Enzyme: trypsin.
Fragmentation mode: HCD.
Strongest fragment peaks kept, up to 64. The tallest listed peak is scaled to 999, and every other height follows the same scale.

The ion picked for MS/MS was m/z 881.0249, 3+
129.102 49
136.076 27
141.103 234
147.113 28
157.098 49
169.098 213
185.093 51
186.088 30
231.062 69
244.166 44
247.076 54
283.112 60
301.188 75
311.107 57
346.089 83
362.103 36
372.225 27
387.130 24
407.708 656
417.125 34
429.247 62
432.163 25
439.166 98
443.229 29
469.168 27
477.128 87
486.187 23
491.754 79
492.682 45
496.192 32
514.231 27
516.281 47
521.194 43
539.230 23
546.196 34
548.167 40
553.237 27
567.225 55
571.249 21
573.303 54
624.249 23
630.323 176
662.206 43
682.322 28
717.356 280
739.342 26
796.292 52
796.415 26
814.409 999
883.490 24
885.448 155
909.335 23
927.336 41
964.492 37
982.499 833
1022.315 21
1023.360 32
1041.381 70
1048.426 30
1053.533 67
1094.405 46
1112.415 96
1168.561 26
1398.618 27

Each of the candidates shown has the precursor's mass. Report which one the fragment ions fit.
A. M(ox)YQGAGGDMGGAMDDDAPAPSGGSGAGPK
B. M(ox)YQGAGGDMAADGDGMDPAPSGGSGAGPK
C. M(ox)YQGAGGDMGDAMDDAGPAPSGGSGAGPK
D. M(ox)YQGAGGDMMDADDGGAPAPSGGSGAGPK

Answer: A
Matched b and y ions by option: 27 for A, 22 for B, 22 for C and 23 for D.

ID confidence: high
Identified fragments: y10 = 814.409 | y12 = 982.499 | y10(2+) = 407.708 | y9 = 717.356 | int AP-CO = 141.103 | int AP = 169.098 | y8 = 630.323 | y11 = 885.448 | b3 = 439.166 | b12 = 1112.415 | int MDDD = 477.128 | int DDD = 346.089 | y12(2+) = 491.754 | y3 = 301.188 | b11 = 1041.381 | int DD = 231.062 | y13 = 1053.533 | y5 = 429.247 | a2 = 283.112 | b2 = 311.107 | b5 = 567.225 | y7 = 573.303 | int DM = 247.076 | b8 = 796.292 | int PS = 185.093 | int PS-CO = 157.098 | y1-H2O = 129.102 | y6 = 516.281 | b12-H2O = 1094.405 | y2 = 244.166 | b9 = 927.336 | y12-H2O = 964.492 | int MDD = 362.103 | int DDDA = 417.125 | b4 = 496.192 | b11-H2O = 1023.360 | int QG = 186.088 | b12-CH4SO = 1048.426 | y11(2+) = 443.229 | y1 = 147.113 | imm Y = 136.076 | y16 = 1398.618 | y4 = 372.225 | y14 = 1168.561 | b6 = 624.249 | a5 = 539.230